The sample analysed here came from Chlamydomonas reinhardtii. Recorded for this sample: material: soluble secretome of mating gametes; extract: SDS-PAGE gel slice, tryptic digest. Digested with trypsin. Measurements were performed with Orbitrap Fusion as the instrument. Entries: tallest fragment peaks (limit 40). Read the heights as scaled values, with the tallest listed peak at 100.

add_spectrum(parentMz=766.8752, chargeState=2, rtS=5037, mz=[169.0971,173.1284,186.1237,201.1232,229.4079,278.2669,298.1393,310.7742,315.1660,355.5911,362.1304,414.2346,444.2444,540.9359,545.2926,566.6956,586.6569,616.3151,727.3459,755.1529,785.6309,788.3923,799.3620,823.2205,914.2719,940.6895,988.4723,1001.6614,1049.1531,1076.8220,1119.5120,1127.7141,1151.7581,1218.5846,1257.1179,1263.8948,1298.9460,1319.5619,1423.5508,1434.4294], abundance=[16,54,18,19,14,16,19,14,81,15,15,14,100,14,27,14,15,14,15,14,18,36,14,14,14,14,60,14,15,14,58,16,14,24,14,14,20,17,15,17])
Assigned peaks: 444.24 is y4+, 545.29 is y5+ +T, 788.39 is y7+ +GW, 1119.51 is y10+ +MAE, 1218.58 is y11+ +V, 201.12 is b2+ +SI, 315.17 is b3+ +N, 414.23 is b4+ +V, 616.32 is b6+ +MA, 298.14 is b3-NH3+, 727.35 is b7-H2O+, 173.13 is a2+, 169.10 is int PA
Peptide: SINVMAEGWTPAEK [0.99]
Formula: C67H105N17O22S
Calculated monoisotopic mass: 1531.7341 Da
Precursor mass error: +1.2 ppm
From protein: heme oxygenase (biliverdin-producing) (CHLRE_10g423500v5, A0A2K3D9D4)
Position in protein: 226-239
Organism: Chlamydomonas reinhardtii